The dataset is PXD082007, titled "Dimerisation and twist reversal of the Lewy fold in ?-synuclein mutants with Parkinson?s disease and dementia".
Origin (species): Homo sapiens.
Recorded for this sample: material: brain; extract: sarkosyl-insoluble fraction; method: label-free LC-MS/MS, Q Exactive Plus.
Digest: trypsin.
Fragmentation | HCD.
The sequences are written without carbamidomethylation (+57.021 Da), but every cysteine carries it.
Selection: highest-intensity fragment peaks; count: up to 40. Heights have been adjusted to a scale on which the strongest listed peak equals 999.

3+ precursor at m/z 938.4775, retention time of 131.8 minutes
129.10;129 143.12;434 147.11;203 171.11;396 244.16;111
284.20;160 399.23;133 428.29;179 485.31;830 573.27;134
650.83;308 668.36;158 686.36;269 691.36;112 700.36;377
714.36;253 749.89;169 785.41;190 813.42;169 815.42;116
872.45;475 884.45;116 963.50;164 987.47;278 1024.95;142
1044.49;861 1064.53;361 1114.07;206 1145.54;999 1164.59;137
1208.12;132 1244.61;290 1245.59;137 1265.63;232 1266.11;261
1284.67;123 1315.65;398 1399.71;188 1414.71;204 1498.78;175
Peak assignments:
147.11	y1
428.29	y4
485.31	y5
815.42	y8
872.45	y9
987.47	y10
1044.49	y11
1145.54	y12
573.27	y12(2+)
1244.61	y13
1315.65	y14
1414.71	y15
963.50	y19(2+)
1064.53	y21(2+)
1114.07	y22(2+)
1164.59	y23(2+)
1208.12	y24(2+)
1265.63	y25(2+)
171.11	b2
284.20	b3
399.23	b4
686.36	b7
650.83	b12(2+)
1399.71	b13
700.36	b13(2+)
1498.78	b14
749.89	b14(2+)
785.41	b15(2+)
129.10	y1-H2O
668.36	b7-H2O
691.36	b13-H2O(2+)
143.12	a2
Call: GIIDSTVSDQRQVVAVTGDGTNDGPALK
ID confidence: 99%
Alternatives: none
Mods: none
Molecular formula: C117H197N35O45
Calculated monoisotopic mass: 2812.4203 Da
Mass error: -3.4 ppm
Matched intensity: 88%
Bonds covered: 19 of 27
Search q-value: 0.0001
Precursor neutral mass: 2812.411 Da
Order not shown by the fragments: G1-I2, S8-D9, Q10-Q12, T21-D23, P25-L27